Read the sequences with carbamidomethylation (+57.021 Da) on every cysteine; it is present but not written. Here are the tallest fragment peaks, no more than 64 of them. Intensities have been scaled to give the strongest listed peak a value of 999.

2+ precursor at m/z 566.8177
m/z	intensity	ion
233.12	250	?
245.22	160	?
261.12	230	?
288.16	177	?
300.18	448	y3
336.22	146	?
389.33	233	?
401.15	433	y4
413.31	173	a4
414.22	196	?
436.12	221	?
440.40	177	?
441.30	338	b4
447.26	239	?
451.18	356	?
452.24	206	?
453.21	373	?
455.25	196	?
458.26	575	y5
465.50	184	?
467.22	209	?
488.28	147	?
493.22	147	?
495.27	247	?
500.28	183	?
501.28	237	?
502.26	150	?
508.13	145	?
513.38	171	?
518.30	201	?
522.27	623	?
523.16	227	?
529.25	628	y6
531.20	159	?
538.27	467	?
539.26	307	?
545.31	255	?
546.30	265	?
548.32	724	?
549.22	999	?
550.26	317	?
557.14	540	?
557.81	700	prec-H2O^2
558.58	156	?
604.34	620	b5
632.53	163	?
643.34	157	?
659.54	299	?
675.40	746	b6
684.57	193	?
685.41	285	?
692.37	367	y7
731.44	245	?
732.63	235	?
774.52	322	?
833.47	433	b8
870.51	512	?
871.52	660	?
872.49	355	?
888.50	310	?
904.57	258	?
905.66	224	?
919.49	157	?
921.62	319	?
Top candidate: IIDVYAGTPLA
Probability: 99%
Also possible: nothing close
Modifications: none; Bonds covered: 5 of 10; Source protein: Lipoprotein (MXAN_7039, Q1CWS1); Location: 131-141; Organism: Myxococcus xanthus; Precursor neutral mass: 1131.621 Da; Cleavage: one end was not made by the enzyme; Order not fixed by the main ion series: I1-V4, P9-A11

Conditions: The sample analysed here came from Myxococcus xanthus DK 1622. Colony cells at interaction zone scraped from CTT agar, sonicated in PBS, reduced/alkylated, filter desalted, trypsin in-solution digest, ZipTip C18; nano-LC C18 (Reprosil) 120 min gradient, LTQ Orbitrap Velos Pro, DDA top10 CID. For digestion, trypsin was used. Note that the data were acquired on LTQ Orbitrap Velos with CID fragmentation. Low-resolution MS/MS; allow 0.5 m/z on fragment masses.